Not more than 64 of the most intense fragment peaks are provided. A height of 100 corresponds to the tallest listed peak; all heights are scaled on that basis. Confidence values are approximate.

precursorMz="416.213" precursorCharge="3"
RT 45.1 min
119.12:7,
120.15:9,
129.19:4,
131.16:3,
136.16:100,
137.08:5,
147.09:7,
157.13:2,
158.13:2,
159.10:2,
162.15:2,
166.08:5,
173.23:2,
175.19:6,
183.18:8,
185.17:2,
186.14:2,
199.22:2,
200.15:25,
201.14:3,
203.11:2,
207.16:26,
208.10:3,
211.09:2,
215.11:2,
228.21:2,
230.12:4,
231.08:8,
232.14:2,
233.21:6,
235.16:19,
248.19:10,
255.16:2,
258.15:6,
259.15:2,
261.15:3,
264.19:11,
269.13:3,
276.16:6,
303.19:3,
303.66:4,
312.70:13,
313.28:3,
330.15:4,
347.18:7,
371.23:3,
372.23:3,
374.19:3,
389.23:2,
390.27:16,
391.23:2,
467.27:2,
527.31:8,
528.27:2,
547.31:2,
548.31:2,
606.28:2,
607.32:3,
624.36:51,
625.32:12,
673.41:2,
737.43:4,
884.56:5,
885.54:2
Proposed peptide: YAQFIPHSAGR (confidence 99%)
Elemental formula: C57H83N17O15; Cleavages seen: 8 of 10; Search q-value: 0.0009; From protein: Small ribosomal subunit protein uS7 domain-containing protein (AB1Y20_010443, A0AB34IPS4); Residues: 36-46; Species: Prymnesium parvum; Residues the ladder does not order: Y1-A2, A9-G10
Ions assigned: immonium F 120.15, immonium Y 136.16, y1-H2O 157.13, y1 175.19, a2 207.16, b2 235.16, y5²⁺ 264.19, y3 303.19, y4-H2O 372.23, y4 390.27, y4+i 391.23, y5 527.31, y5+i 528.27, y6 624.36, y6+i 625.32, y7 737.43, y8 884.56, y8+i 885.54

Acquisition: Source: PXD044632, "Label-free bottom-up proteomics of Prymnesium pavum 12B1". Organism(s): Prymnesium parvum. Experimental condition: strain: 12B1; material: lyophilized cell pellet; extract: tryptic peptides (urea/SDS lysate). Proteins were cut into peptides with trypsin. Fragment spectra were generated by HCD and measured on Orbitrap Fusion. Fragments were measured at unit resolution, so match them within 0.5 m/z.